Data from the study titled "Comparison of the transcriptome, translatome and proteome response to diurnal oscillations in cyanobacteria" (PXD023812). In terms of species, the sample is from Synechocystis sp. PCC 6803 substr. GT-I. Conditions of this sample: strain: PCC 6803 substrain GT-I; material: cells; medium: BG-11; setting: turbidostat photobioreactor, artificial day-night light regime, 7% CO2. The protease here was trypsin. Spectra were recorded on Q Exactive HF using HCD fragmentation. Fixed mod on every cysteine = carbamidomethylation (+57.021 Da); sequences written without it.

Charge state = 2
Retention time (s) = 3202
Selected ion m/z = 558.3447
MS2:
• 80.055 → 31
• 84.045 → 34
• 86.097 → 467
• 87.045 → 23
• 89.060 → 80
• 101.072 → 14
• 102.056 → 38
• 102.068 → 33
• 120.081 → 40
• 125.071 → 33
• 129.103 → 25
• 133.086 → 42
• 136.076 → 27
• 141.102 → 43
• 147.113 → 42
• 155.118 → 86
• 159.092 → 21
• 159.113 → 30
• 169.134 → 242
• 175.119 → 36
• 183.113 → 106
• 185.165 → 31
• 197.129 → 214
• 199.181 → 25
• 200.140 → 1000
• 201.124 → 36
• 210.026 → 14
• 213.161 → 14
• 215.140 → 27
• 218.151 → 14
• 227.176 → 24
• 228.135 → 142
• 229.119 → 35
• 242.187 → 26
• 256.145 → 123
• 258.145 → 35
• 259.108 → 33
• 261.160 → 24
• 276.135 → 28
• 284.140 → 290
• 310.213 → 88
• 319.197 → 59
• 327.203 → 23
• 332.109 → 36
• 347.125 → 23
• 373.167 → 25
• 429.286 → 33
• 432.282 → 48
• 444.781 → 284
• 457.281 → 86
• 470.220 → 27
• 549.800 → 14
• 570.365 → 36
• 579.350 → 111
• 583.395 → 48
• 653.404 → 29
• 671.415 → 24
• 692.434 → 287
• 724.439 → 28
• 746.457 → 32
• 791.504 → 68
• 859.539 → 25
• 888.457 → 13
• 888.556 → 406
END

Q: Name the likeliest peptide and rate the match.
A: NIPVIFLTAK (99%)

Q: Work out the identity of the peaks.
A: 147.113 y1 | 218.151 y2 | 319.197 y3 | 432.282 y4 | 579.350 y5 | 692.434 y6 | 791.504 y7 | 888.556 y8 | 444.781 y8^2+ | 228.135 b2 | 129.103 y1-18 | 201.124 y2-17 | 200.140 a2 | 169.134 internal PV-28 | 185.165 internal VI-28 | 197.129 internal PV | 213.161 internal VI | 215.140 internal LT | 261.160 internal IF | 310.213 internal IPV | 457.281 internal PVIF | 570.365 internal PVIFL | 671.415 internal PVIFLT | 86.097 imm L/I | 120.081 imm F